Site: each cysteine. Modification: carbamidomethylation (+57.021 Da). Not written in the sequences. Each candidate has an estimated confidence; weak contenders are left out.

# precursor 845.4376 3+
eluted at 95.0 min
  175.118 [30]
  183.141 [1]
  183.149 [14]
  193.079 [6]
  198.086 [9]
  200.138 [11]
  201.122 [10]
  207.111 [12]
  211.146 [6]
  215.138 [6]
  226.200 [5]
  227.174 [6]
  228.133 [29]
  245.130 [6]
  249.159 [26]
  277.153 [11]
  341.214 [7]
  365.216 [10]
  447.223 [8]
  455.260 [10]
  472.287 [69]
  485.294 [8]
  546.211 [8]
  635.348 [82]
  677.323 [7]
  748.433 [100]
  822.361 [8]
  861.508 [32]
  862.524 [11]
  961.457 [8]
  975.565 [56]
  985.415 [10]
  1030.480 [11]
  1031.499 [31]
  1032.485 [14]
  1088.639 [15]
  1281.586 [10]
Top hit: IYTSQNDYVQSFLNILYPLSR
Assignment confidence: 99%
Other contenders: none found
Mods: none; Molecular formula: C117H176N28O35; Monoisotopic mass: 2533.2853 Da; Precursor error: +2.2 ppm; Explained intensity: 74%; Bonds covered: 10 of 20; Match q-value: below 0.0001; Organism: Phaeodactylum tricornutum
Ions assigned:
y1 175.12
y4 472.29
y5 635.35
y6 748.43
y7 861.51
y8 975.57
y9 1088.64
b2 277.15
b7 822.36
b8 985.42
y4-NH3 455.26
y4-NH3(2+) 228.13
b4-H2O 447.22
b11-H2O 1281.59
a2 249.16
int. LS 201.12
int. IL 227.17
int. LNI 341.21

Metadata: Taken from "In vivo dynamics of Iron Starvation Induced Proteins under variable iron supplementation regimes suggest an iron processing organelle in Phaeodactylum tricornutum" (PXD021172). organism=Phaeodactylum tricornutum. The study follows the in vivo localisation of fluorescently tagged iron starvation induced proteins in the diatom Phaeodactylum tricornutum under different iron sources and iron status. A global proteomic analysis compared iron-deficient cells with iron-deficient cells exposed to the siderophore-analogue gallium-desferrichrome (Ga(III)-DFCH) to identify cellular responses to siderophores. The protease used was trypsin. Source instrument: Q Exactive Plus.